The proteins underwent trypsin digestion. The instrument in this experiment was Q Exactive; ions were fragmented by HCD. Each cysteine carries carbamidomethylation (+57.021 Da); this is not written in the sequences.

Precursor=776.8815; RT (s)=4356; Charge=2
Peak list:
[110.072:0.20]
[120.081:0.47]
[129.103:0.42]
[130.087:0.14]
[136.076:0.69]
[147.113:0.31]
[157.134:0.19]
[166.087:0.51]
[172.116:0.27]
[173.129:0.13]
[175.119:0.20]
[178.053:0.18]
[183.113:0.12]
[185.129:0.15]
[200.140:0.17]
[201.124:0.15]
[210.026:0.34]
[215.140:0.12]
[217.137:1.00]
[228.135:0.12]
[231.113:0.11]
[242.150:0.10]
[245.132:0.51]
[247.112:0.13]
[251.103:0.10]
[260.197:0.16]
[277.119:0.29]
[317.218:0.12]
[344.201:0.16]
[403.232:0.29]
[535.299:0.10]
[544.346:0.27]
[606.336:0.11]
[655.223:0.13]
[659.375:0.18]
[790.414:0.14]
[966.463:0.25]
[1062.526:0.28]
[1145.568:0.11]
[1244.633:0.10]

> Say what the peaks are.
147.113 (y1+ +K); 260.197 (y2+ +L); 544.346 (y5+ +GNL); 659.375 (y6+ +D); 790.414 (y7+ +M); 1062.526 (y10+ +GSQ); 245.132 (b2+ +MI); 344.201 (b3+ +V); 129.103 (y1-H2O+); 130.087 (y1-NH3+); 1145.568 (y11-CH4SO+); 1244.633 (y12-CH4SO+); 217.137 (a2+)

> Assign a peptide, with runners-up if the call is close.
1) MIVM[+15.9949]GSQMDGNLLK 0.99